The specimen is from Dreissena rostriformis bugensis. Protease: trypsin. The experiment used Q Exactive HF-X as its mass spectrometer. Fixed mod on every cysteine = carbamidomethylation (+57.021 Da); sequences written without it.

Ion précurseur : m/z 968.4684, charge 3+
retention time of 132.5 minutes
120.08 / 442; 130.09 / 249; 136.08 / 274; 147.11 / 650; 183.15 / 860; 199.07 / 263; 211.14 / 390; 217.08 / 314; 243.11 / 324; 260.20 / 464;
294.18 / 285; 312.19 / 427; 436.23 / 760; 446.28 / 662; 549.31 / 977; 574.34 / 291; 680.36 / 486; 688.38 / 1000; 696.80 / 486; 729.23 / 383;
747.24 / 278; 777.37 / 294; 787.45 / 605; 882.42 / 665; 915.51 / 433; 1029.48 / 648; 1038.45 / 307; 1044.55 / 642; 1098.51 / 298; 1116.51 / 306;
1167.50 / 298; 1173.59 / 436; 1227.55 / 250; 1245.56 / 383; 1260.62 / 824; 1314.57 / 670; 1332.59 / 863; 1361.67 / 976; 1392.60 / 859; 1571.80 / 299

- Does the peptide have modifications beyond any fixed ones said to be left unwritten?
  No, nothing to report.

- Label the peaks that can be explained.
  120.08: immonium F | 130.09: y1-NH3 | 147.11: y1 | 183.15: internal PI-CO | 199.07: internal SE-H2O | 211.14: internal PI | 217.08: internal SE | 243.11: internal NQ | 260.20: y2 | 294.18: internal PIT-H2O | 312.19: internal PIT | 436.23: b4 | 446.28: y3 | 549.31: b5 | 574.34: y4 | 680.36: b6 | 688.38: y5 | 787.45: y6 | 882.42: b8 | 915.51: y7 | 1029.48: b9 | 1044.55: y8 | 1098.51: b10-H2O | 1116.51: b10 | 1173.59: y9 | 1227.55: b11-H2O | 1245.56: b11 | 1260.62: y10 | 1314.57: b12-H2O | 1332.59: b12 | 1361.67: y11 | 1571.80: y13

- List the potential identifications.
  - ANIHIMSDFSESPITSEEQVNQWLK (99%)

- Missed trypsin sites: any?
  Missed cleavages: none.